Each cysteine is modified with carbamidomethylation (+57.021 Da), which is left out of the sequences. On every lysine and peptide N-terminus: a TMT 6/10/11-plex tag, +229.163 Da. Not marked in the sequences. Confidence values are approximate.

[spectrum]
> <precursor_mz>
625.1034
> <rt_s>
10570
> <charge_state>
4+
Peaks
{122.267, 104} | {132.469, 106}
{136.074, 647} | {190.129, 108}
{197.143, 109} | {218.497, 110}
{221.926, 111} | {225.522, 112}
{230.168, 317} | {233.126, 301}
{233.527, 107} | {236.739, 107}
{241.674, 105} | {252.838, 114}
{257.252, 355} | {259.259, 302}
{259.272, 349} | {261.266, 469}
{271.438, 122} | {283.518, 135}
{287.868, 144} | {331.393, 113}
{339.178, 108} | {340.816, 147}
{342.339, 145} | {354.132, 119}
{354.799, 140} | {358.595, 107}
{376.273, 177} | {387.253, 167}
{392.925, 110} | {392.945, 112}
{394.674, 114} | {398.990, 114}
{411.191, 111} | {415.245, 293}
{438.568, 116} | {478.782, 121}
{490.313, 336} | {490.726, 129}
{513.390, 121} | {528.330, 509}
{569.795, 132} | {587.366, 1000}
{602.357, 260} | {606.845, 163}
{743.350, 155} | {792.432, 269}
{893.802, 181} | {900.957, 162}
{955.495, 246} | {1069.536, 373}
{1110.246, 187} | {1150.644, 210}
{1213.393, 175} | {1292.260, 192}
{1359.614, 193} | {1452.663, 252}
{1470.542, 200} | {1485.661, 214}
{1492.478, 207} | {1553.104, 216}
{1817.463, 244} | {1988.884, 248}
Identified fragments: 376.273 -> y1 +K; 490.313 -> y2 +N; 587.366 -> y3 +P; 415.245 -> b2 +GQ; 528.330 -> b3 +L; 792.432 -> b5 +YT; 955.495 -> b6 +Y; 1069.536 -> b7 +N; 387.253 -> a2; 136.074 -> Y immonium; 230.168 -> tag ion
Putative peptide: GQLYTYNPYIEIIIPNK, probability 99%
Precursor mass error: -7.6 ppm | Share of listed intensity explained: 33% | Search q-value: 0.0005 | Source protein: Vitellogenin domain-containing protein (MGAL_10B076141, A0A8B6HLJ4) | Protein positions: 1077-1093 | Species: Mytilus galloprovincialis | Order not shown by the fragments: G1-Q2, Y4-T5, P8-I14

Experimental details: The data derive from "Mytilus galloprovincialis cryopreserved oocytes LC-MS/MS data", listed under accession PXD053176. Sample organism: Mytilus galloprovincialis. The sample: material: oocytes; multiplexed conditions: seawater control, DMSO 1.5 M, ethylene glycol 1.5 M, each cryoprotectant with flash freezing or monitored slow freezing; fraction: 7. Digested with trypsin. Instrument of acquisition: LTQ Orbitrap Elite.